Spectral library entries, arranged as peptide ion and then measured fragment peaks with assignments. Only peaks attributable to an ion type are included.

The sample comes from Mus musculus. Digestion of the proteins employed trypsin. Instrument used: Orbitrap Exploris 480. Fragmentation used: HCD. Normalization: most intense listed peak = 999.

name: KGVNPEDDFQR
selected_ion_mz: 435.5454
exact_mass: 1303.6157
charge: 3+
peak_mz: [175.12, 303.18, 382.21, 399.23, 450.25, 496.29, 565.27, 680.30, 791.33]
rel_int: [722, 251, 788, 618, 446, 301, 459, 999, 260]
ion: ["y1", "y2", "b4-NH3", "b4", "y3", "b5", "y4", "y5", "y6-H2O"]
How sure: 0.99

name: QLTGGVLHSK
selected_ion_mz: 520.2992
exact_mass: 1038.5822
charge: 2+
peak_mz: [110.07, 129.10, 130.09, 131.08, 141.07, 147.11, 159.08, 214.16, 216.10, 224.14, 225.10, 225.12, 234.15, 242.15, 251.15, 325.19, 326.17, 349.20, 353.19, 371.21, 383.19, 399.73, 440.22, 484.29, 511.29, 538.30, 539.29, 583.36, 640.37, 651.39, 652.37, 697.40, 780.43, 798.45, 911.54]
rel_int: [334, 148, 59, 52, 83, 93, 83, 634, 87, 230, 114, 110, 413, 130, 112, 50, 70, 114, 133, 417, 50, 170, 135, 361, 598, 100, 69, 82, 256, 138, 95, 593, 130, 999, 100]
ion: ["imm. H", "y1-H2O", "y1-NH3", "int. TG-CO", "int. TG-H2O", "y1", "int. TG", "a2", "int. TGG", "b2-H2O", "int. HS", "b2-NH3", "y2", "b2", "int. LH", "b3-H2O", "b3-NH3", "y7 2+", "y3-H2O", "y3", "b4-NH3", "y8 2+", "b5-NH3", "y4", "prec-H2O 2+", "b6-H2O", "b6-NH3", "y5", "y6", "b7-H2O", "b7-NH3", "y7", "y8-H2O", "y8", "y9"]
How sure: 0.99